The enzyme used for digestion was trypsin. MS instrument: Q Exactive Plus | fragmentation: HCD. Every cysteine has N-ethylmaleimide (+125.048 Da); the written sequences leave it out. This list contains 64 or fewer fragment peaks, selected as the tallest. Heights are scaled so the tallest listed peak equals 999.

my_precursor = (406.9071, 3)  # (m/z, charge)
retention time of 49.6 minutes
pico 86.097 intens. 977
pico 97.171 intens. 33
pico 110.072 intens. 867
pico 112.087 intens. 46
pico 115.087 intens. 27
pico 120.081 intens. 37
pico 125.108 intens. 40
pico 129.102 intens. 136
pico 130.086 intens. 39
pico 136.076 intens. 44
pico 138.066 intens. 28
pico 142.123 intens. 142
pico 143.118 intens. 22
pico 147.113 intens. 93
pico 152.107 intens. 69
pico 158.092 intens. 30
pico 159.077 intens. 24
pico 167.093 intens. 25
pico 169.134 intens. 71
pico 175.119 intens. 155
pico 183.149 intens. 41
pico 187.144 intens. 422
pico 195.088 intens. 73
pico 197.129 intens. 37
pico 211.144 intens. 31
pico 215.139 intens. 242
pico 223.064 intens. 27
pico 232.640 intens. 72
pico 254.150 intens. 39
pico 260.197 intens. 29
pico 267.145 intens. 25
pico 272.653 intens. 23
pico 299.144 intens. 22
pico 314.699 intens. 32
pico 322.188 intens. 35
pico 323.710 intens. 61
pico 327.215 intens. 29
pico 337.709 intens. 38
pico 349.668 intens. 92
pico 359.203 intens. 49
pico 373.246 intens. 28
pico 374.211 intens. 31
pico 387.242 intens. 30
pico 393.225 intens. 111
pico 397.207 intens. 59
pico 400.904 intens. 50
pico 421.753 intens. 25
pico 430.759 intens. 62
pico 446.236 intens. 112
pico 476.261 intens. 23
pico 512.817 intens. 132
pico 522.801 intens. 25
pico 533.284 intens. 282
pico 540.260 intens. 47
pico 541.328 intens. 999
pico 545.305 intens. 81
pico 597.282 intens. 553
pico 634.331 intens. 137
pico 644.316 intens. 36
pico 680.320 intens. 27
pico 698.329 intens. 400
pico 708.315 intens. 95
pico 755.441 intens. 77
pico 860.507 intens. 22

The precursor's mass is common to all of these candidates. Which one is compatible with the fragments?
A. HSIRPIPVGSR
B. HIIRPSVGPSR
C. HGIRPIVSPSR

C, i.e. HGIRPIVSPSR. Matched fragment ions of the b and y series: 4 for A, 6 for B and 14 for C.

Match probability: 0.99
Explained peaks:
m/z 86.10: imm L/I
m/z 110.07: imm H
m/z 112.09: imm R-NH3
m/z 158.09: y(1)-NH3
m/z 167.09: a(2)
m/z 175.12: y(1)
m/z 183.15: int. PI-CO
m/z 195.09: b(2)
m/z 211.14: int. PI
m/z 232.64: b(4)(2+)
m/z 272.65: b(5)-NH3(2+)
m/z 327.22: int. GIR
m/z 337.71: b(6)(2+)
m/z 359.20: y(3)
m/z 387.24: b(7)(2+)
m/z 400.90: p-H2O(3+)
m/z 421.75: b(8)-H2O(2+)
m/z 430.76: b(8)(2+)
m/z 446.24: y(4)
m/z 512.82: y(9)(2+)
m/z 522.80: b(10)(2+)
m/z 541.33: y(10)(2+)
m/z 545.31: y(5)
m/z 755.44: y(7)
m/z 860.51: b(8)